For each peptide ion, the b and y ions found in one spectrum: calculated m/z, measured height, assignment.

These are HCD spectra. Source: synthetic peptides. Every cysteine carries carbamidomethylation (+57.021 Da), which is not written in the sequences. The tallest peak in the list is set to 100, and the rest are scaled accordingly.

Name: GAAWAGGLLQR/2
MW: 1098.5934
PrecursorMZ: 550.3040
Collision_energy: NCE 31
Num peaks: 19
129.0659 7 b2
175.1190 10 y1
200.1030 12 b3
303.1775 5 y2
357.7165 1 y7^2+
386.1823 13 b4
416.2616 7 y3
450.7561 6 y8^2+
457.2194 11 b5
514.2408 1 b6
571.2623 1 b7
586.3671 13 y5
643.3886 95 y6
684.3464 1 b8
714.4257 100 y7
797.4304 1 b9
900.5050 15 y8
925.4890 1 b10
971.5421 3 y9

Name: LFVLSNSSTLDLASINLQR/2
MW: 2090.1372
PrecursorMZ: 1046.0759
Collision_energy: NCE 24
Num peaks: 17
261.1598 67 b2
303.1775 24 y2
360.2282 93 b3
416.2616 25 y3
530.3045 100 y4
730.4206 96 y6
801.4577 67 y7
866.4654 24 y16^2+
914.5418 41 y8
1029.5687 80 y9
1142.6528 36 y10
1243.7004 34 y11
1330.7325 57 y12
1417.7645 61 y13
1531.8075 39 y14
1618.8395 78 y15
1731.9236 33 y16

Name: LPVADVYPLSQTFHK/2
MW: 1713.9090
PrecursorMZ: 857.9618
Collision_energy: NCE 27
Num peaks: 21
147.1128 5 y1
211.1441 17 b2
284.1717 7 y2
310.2125 13 b3
381.2496 13 b4
496.2766 28 b5
532.2878 5 y4
595.3450 26 b6
703.3591 7 y12^2+
747.3784 7 y6
752.8934 7 y13^2+
758.4083 21 b7
784.9090 7 b14^2+
801.4197 50 y14^2+
860.4625 4 y7
957.5153 100 y8
1120.5786 64 y9
1219.6470 23 y10
1334.6740 25 y11
1405.7111 37 y12
1504.7794 21 y13

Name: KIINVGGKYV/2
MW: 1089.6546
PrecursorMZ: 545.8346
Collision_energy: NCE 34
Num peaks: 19
118.0863 11 y1
242.1863 32 b2
281.1496 100 y2
355.2704 35 b3
405.7634 6 b8^2+
409.2445 16 y3
466.2660 16 y4
469.3133 11 b4
487.2951 51 b9^2+
523.2875 48 y5
568.3817 38 b5
622.3559 25 y6
625.4032 13 b6
682.4246 29 b7
736.3988 38 y7
810.5196 70 b8
849.4828 62 y8
962.5670 16 y9
973.5829 5 b9

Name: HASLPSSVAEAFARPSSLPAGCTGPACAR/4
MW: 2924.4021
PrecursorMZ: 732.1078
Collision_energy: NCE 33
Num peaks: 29
175.1190 42 y1
209.1033 68 b2
246.1561 11 y2
287.6419 29 y5^2+
296.1353 14 b3
316.1527 9 y6^2+
390.2060 16 b8^2+
406.1867 19 y3
409.2194 54 b4
425.7245 27 b9^2+
477.2238 15 y4
490.2458 21 b10^2+
559.2475 61 y11^2+
574.2766 64 y5
631.2980 100 y6
680.3362 18 b7
712.8677 14 b14^2+
761.3940 23 b15^2+
779.4046 25 b8
848.4261 39 b17^2+
850.4418 29 b9
877.4319 17 y26^3+
904.9681 93 b18^2+
938.4512 24 y18^2+
949.3978 38 y9
973.9698 18 y19^2+
979.4843 17 b10
1017.5238 16 b21^2+
1117.4877 31 y11

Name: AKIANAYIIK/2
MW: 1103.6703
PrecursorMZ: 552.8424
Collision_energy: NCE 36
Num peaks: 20
147.1128 46 y1
200.1394 100 b2
260.1969 45 y2
313.2234 43 b3
366.7056 1 b7^2+
373.2809 29 y3
384.2605 7 b4
453.2764 2 y8^2+
498.3035 5 b5
517.3239 12 y9^2+
536.3442 22 y4
569.3406 9 b6
607.3813 13 y5
721.4243 25 y6
732.4039 16 b7
792.4614 88 y7
845.4880 11 b8
905.5455 72 y8
958.5720 1 b9
1033.6405 2 y9

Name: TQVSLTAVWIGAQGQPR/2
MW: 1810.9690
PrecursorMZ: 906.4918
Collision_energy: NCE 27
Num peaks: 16
175.1190 10 y1
230.1135 92 b2
272.1717 50 y2
329.1819 31 b3
400.2303 10 y3
416.2140 11 b4
457.2518 24 y4
585.3104 12 y5
656.3475 24 y6
701.3828 8 b7
713.3689 100 y7
800.4512 8 b8
826.4530 38 y8
1012.5323 90 y9
1111.6007 42 y10
1283.6855 32 y12

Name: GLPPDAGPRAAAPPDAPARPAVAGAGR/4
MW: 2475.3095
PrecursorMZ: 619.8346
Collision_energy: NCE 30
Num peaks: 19
171.1128 8 b2
175.1190 2 y1
268.1656 2 b3
435.9056 1 y14^3+
468.2565 10 y15^3+
511.7963 2 y11^2+
547.3149 80 y12^2+
604.8284 1 y13^2+
608.3038 6 b7
642.6854 2 y21^3+
653.3547 6 y14^2+
666.3644 20 y22^3+
698.3944 4 y8
701.8811 5 y15^2+
704.7067 10 y23^3+
737.0577 65 y24^3+
737.3997 100 y16^2+
769.4086 68 y25^3+
808.4368 2 y18^2+

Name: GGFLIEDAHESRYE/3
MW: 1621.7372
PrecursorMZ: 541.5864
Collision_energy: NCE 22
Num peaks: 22
115.0502 1 b2
148.0604 1 y1
262.1186 27 b3
311.1237 1 y2
375.2027 16 b4
410.6828 1 y6^2+
446.2014 4 y7^2+
467.2249 1 y3
488.2867 4 b5
503.7149 5 y8^2+
554.2569 1 y4
568.2361 39 y9^2+
617.3293 1 b6
624.7782 100 y10^2+
681.3203 53 y11^2+
683.2995 1 y5
732.3563 1 b7
754.8544 4 y12^2+
820.3584 1 y6
891.3955 1 y7
1006.4225 1 y8
1135.4651 1 y9